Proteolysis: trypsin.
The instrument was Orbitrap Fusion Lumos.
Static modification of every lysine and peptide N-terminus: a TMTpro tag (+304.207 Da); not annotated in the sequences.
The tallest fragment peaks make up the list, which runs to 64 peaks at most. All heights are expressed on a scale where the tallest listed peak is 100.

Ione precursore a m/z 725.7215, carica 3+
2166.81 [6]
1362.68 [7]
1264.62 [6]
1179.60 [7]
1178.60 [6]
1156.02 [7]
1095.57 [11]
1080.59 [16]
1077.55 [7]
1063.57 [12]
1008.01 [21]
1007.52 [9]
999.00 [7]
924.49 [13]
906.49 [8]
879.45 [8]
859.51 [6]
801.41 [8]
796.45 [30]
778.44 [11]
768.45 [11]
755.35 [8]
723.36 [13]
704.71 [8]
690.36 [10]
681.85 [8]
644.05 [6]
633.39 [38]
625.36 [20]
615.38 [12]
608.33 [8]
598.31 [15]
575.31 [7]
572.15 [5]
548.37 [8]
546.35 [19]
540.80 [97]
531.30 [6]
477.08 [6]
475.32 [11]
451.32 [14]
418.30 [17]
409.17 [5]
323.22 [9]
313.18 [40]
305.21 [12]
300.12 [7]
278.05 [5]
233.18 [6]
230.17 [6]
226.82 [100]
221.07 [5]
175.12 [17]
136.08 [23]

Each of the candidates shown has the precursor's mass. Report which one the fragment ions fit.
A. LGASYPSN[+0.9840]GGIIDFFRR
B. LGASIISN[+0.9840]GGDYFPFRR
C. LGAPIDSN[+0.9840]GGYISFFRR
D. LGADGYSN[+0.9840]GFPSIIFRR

The peptide is LGASYPSN[+0.9840]GGIIDFFRR (A). Series b and y, matched ions: 13 for A, 6 for B, 7 for C and 5 for D.

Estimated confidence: confident, 99%
What each peak is: 175.12 -> y1; 625.36 -> y4; 313.18 -> y4++; 1080.59 -> y9; 540.80 -> y9++; 598.31 -> y10++; 690.36 -> y12++; 418.30 -> b1; 475.32 -> b2; 546.35 -> b3; 633.39 -> b4; 796.45 -> b5; 1095.57 -> b8; 608.33 -> y4-NH3; 723.36 -> y5-NH3; 1063.57 -> y9-NH3; 1178.60 -> y10-NH3; 1362.68 -> y12-NH3; 681.85 -> y12-NH3++; 615.38 -> b4-H2O; 778.44 -> b5-H2O; 1077.55 -> b8-H2O; 768.45 -> a5; 300.12 -> int(PSN[+0.9840]); 136.08 -> imm(Y); 305.21 -> tag ion; 1179.60 -> y10-NH3 isotope